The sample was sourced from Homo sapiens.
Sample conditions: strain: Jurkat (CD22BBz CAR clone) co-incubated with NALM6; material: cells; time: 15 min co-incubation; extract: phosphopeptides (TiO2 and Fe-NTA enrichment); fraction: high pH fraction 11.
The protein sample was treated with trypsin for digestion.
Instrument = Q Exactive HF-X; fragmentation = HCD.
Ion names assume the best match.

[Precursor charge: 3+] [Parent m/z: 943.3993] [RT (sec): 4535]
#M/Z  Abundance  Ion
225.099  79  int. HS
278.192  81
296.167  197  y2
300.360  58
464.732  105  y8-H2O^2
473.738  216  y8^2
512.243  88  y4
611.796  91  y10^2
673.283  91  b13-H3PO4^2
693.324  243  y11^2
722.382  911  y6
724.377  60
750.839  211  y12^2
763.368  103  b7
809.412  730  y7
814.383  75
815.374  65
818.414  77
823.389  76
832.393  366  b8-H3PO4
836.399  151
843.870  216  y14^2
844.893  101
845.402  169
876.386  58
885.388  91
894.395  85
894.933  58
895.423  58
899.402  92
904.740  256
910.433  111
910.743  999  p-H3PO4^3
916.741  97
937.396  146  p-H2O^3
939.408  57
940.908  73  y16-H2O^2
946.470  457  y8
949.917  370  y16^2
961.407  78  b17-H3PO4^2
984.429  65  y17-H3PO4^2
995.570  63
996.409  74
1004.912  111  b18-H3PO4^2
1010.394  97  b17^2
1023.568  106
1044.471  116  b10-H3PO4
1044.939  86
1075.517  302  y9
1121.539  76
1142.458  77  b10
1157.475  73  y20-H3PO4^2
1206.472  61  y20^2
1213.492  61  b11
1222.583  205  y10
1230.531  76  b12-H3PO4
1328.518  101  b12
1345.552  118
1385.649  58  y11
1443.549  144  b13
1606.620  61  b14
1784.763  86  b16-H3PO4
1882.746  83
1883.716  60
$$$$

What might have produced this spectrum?
1. K(+4)GLNGC(cam)ES(ph)PDADDYFEHSPLSEDR(+6) | near certain, 99%